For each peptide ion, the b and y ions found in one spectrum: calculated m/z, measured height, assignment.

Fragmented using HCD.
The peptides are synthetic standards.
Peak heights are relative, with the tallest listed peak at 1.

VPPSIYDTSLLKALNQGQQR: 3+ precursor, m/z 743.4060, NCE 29
175.119  0.024 = y1
197.128  0.220 = b2
303.178  0.012 = y2
488.258  0.049 = y4
521.791  0.037 = y9^2
616.316  0.049 = y5
728.915  0.049 = y13^2
730.359  0.110 = y6
786.429  0.037 = y14^2
843.443  0.098 = y7
867.960  0.122 = y15^2
914.480  0.171 = y8
924.502  0.049 = y16^2
968.018  0.085 = y17^2
1016.545  1.000 = y18^2
1042.575  0.085 = y9
1065.071  0.061 = y19^2
1155.659  0.037 = y10
1268.743  0.012 = y11
1456.823  0.012 = y13

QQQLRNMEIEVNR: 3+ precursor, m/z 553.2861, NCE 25
175.119  0.080 = y1
257.124  0.120 = b2
289.162  0.100 = y2
315.682  0.150 = y5^2
384.709  0.020 = b6^2
388.230  0.400 = y3
445.724  0.030 = y7^2
514.751  0.150 = b8^2
517.273  0.930 = y4
580.796  0.580 = y9^2
630.357  0.970 = y5
637.338  0.550 = y10^2
701.367  1.000 = y11^2
742.370  0.020 = b12^2
759.400  0.450 = y6
765.396  0.250 = y12^2
890.440  0.030 = y7
1004.483  0.030 = y8
1028.494  0.020 = b8

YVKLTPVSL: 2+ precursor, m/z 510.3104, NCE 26
132.102  0.490 = y1
219.134  1.000 = y2
263.139  0.120 = b2
351.713  0.150 = b6^2
415.255  0.210 = y4
444.763  0.110 = b8^2
605.366  0.280 = b5
757.482  0.320 = y7
801.487  0.650 = b7
888.519  0.200 = b8

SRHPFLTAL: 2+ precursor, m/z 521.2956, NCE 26
132.102  0.180 = y1
203.139  0.371 = y2
244.140  0.101 = b2
304.187  0.202 = y3
313.164  0.259 = b5^2
369.706  0.517 = b6^2
381.199  0.348 = b3
417.271  0.067 = y4
420.230  1.000 = b7^2
455.748  0.888 = b8^2
478.252  0.034 = b4
625.320  0.393 = b5
661.392  0.146 = y6
738.405  0.607 = b6
798.451  0.045 = y7
839.452  0.292 = b7
910.489  0.236 = b8

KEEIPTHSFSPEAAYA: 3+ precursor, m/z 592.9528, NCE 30
253.118  0.730 = y2
258.145  0.030 = b2
324.155  0.030 = y3
387.187  0.040 = b3
461.735  0.020 = b8^2
500.271  0.140 = b4
535.269  0.020 = b9^2
578.785  0.260 = b10^2
627.312  0.040 = b11^2
639.293  0.020 = y12^2
691.833  0.660 = b12^2
727.352  1.000 = b13^2
762.870  0.840 = b14^2
835.431  0.030 = b7
844.402  0.030 = b15^2
922.463  0.010 = b8
1069.531  0.040 = b9
1156.563  0.080 = b10

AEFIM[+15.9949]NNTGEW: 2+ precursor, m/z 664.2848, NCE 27
201.087  0.210 = b2
205.097  1.000 = y1
334.140  0.030 = y2
348.155  0.190 = b3
461.239  0.060 = b4
608.275  0.080 = b5
720.295  0.030 = y6
722.318  0.040 = b6
836.361  0.040 = b7
867.330  0.040 = y7
937.408  0.030 = b8
994.430  0.060 = b9
1123.472  0.130 = b10

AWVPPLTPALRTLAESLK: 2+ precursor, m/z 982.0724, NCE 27
258.124  0.135 = b2
357.192  0.054 = b3
803.980  1.000 = y15^2
853.514  0.108 = y16^2
1198.715  0.027 = y11
1606.953  0.054 = y15

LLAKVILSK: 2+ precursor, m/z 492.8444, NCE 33
147.113  0.170 = y1
227.175  0.400 = b2
234.145  0.310 = y2
298.213  0.050 = b3
344.242  0.080 = y6^2
347.229  0.190 = y3
379.760  0.230 = y7^2
426.307  0.060 = b4
436.302  0.380 = y8^2
460.313  0.200 = y4
525.376  0.300 = b5
559.381  0.310 = y5
638.460  0.180 = b6
687.476  0.290 = y6
751.544  0.070 = b7
758.513  1.000 = y7
838.576  0.020 = b8
871.598  0.200 = y8

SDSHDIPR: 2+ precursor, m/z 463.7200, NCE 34
175.119  0.420 = y1
203.066  0.250 = b2
272.172  0.430 = y2
319.174  0.650 = y5^2
362.690  0.620 = y6^2
385.256  0.620 = y3
420.204  0.160 = y7^2
500.283  1.000 = y4
542.184  0.300 = b5
637.342  0.230 = y5
655.268  0.060 = b6
724.374  0.200 = y6
839.401  0.050 = y7

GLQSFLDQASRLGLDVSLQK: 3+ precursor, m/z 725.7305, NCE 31
147.113  0.110 = y1
171.113  0.300 = b2
275.171  0.160 = y2
299.171  0.200 = b3
386.203  0.080 = b4
388.255  0.090 = y3
475.287  0.150 = y4
533.272  0.030 = b5
564.840  0.030 = y10^2
574.356  0.220 = y5
608.356  0.110 = y11^2
643.875  0.170 = y12^2
646.356  0.010 = b6
689.383  0.110 = y6
707.904  0.340 = y13^2
765.418  0.590 = y14^2
801.418  0.020 = b15^2
802.467  0.060 = y7
821.960  0.660 = y15^2
859.488  0.110 = y8
895.494  0.440 = y16^2
939.010  1.000 = y17^2
972.572  0.050 = y9
1003.039  0.210 = y18^2
1215.706  0.020 = y11

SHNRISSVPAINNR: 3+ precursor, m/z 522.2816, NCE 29
175.119  0.020 = y1
225.098  0.080 = b2
248.125  0.020 = b4^2
304.667  0.030 = b5^2
342.693  1.000 = y6^2
348.183  0.090 = b6^2
391.699  0.370 = b7^2
403.205  0.080 = y3
441.233  0.220 = b8^2
489.759  0.030 = b9^2
495.242  0.010 = b4
516.289  0.180 = y4
525.278  0.030 = b10^2
587.326  0.200 = y5
670.873  0.130 = y12^2
684.379  0.760 = y6
782.390  0.090 = b7
870.479  0.010 = y8
881.459  0.240 = b8